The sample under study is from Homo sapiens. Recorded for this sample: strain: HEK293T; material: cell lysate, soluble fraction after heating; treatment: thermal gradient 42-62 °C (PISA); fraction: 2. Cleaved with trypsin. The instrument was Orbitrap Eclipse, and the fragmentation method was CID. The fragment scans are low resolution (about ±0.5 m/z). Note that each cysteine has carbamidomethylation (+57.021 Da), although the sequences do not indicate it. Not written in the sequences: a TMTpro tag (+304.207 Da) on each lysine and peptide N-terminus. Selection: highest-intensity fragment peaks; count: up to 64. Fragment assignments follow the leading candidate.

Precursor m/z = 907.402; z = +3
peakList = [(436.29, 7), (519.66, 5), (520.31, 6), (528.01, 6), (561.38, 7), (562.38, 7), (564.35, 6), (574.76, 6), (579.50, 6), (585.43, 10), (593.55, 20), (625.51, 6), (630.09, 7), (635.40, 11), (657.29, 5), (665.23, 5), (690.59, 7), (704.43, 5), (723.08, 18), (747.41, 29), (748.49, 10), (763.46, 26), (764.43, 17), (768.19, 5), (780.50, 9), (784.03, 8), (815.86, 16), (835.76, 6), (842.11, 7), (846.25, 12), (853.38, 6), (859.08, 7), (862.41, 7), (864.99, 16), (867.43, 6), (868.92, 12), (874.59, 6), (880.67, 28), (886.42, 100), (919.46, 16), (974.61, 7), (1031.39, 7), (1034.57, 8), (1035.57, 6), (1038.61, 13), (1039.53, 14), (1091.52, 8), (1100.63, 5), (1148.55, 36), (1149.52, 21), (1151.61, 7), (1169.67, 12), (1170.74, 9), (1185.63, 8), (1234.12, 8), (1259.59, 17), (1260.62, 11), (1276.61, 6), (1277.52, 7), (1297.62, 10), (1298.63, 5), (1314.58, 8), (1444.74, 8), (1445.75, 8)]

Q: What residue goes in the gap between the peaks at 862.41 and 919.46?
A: The distance between the peaks is 57.05, which fits the residue mass of glycine (G), 57.02.

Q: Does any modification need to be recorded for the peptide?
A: Yes. Modification entry: oxidation on M5 and oxidation on M7.

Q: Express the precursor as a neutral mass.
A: 2719.184 Da, which is the difference m/z − 1.00728 multiplied by 3.

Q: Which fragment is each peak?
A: 747.41 = y8, 862.41 = y9, 919.46 = y10, 1091.52 = y12, 1148.55 = y13, 574.76 = y13^2+, 1276.61 = y14, 704.43 = y15^2+, 842.11 = y17^2+, 436.29 = b1, 564.35 = b2, 635.40 = b3, 763.46 = b4, 1038.61 = b6, 1185.63 = b7, 593.55 = b7^2+, 1444.74 = b9, 723.08 = b9^2+, 815.86 = b11^2+, 1259.59 = y14-17, 748.49 = y8 13C, 1149.52 = y13 13C, 1260.62 = y14-17 13C, 1445.75 = b9 13C

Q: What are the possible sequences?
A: MQAQM(ox)QM(ox)QMQGGDGDGGALGHHV - 0.85; alternatively MQAQM(ox)QMQM(ox)QGGDGDGGALGHHV - 0.10
Positional isomers that this scan does not fully resolve.

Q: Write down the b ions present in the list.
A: b1, b2, b3, b4, b6, b7, b9 and b11.

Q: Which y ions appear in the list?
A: y8, y9, y10, y12, y13, y14, y15 and y17.

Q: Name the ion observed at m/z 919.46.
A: The ion y10 accounts for m/z 919.46: the last 10 residues (GDGGALGHHV), charge 1+.